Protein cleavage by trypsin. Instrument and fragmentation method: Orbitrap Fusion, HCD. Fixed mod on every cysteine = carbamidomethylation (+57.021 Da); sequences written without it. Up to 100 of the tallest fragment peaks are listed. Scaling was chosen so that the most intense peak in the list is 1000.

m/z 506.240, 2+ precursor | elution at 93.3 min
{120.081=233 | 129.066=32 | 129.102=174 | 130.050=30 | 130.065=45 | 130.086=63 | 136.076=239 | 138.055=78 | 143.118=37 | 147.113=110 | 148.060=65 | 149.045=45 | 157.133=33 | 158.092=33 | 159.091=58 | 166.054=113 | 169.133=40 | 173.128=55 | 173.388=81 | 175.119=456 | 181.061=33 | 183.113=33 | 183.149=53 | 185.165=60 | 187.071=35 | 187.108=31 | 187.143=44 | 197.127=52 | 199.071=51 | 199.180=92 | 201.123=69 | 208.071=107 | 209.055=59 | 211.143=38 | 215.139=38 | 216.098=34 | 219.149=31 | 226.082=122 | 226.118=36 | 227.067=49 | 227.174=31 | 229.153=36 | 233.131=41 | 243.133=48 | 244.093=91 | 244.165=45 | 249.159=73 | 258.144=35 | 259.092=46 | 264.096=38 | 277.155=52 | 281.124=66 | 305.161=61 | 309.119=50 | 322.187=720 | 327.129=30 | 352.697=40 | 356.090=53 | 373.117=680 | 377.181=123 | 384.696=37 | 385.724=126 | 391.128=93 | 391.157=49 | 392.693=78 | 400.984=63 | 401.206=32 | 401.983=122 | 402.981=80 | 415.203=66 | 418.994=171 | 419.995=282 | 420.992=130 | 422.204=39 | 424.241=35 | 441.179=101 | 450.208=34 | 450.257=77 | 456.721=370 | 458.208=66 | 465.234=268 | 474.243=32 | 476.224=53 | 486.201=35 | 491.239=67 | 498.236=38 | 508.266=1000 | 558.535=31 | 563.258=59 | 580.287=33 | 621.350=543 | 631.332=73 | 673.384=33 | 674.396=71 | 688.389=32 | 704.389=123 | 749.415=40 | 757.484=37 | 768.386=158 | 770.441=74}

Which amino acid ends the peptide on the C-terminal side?
R, arginine.

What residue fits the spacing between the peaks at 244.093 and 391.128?
Subtraction gives 147.035, which matches the residue mass of methionine (M) with oxidation (147.035).

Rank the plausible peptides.
ENM(+15.99)LWFR
Certainty: 0.99

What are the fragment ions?
120.081 (imm. F); 158.092 (y1-17); 159.091 (imm. W); 175.119 (y1); 216.098 (a2); 226.082 (b2-18); 227.067 (b2-17); 244.093 (b2); 305.161 (y2-17); 322.187 (y2); 327.129 (b3-64); 352.697 (y5-64^2); 373.117 (b3-18); 384.696 (y5^2); 391.128 (b3); 474.243 (precursor-64^2); 486.201 (b4-18); 491.239 (y3-17); 508.266 (y3); 621.350 (y4); 704.389 (y5-64); 768.386 (y5)

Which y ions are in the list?
y1, y2, y3, y4 and y5.

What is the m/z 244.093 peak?
m/z 244.093 is b2: the first 2 residues (EN), charge 1+.

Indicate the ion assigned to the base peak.
mz=508.266; ion=y3; description=the last 3 residues (WFR), charge 1+